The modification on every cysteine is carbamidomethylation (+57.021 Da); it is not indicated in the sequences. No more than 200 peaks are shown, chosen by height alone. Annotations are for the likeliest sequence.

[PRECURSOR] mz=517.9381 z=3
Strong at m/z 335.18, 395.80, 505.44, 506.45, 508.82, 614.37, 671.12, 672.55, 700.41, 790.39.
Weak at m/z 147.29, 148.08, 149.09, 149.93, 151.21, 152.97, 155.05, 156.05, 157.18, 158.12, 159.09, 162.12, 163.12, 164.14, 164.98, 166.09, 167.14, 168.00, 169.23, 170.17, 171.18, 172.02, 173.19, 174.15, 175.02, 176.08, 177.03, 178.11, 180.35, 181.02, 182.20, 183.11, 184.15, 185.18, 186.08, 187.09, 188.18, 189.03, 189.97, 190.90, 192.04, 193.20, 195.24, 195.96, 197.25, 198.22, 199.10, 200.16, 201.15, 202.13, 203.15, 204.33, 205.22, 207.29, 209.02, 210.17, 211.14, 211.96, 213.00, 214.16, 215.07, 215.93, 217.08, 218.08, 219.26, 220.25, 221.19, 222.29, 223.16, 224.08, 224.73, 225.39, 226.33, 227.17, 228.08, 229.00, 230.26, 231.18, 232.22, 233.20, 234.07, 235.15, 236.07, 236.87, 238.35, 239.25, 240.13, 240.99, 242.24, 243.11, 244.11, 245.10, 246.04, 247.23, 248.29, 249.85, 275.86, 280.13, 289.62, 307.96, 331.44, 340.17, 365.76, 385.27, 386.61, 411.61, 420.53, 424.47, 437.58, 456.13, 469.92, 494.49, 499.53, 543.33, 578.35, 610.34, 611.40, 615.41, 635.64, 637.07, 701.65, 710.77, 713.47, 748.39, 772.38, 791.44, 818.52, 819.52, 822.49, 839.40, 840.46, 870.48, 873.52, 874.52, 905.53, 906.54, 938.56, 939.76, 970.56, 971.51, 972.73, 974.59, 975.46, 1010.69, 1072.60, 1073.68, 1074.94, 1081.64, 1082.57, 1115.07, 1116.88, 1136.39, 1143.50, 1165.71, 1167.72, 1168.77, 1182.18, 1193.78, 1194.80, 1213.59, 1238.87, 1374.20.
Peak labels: 672.55: y(13)++; 505.44: b(10)++; 614.37: y(6); 637.07: y(12)++; 578.35: b(6); 469.92: b(9)++; 209.02: b(2); 543.33: y(5); 494.49: y(14)+++; 713.47: y(7); 411.61: b(8)-H2O++ or b(8)-NH3++; 340.17: b(7)++; 437.58: y(8)++; 873.52: y(8); 615.41: y(6) isotope; 839.40: b(8); 385.27: y(3); 280.13: b(3); 840.46: b(8) isotope; 938.56: b(9); 874.52: y(8) isotope; 289.62: b(6)++; 974.59: y(9); 939.76: b(9) isotope; 975.46: y(9) isotope
Leading candidate: AHAAQVTCVAASPHK(+4) (prob. 99%)
Modifications: a SILAC label on K15
Calculated monoisotopic mass: 1550.7926 Da
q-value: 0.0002
Source protein: Methylosome protein WDR77 (WDR77, Q9BQA1)
Residues: 165-179
Observed mass: 1550.792 Da

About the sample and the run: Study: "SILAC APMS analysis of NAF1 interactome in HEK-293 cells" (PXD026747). Sample organism: Homo sapiens. The sample: strain: Flp-In T-REx 293; material: cells; time: 3 h induction. Cleaved with trypsin. The data come from LTQ Orbitrap Elite. Fragment masses are of low resolution, good to about 0.5 m/z.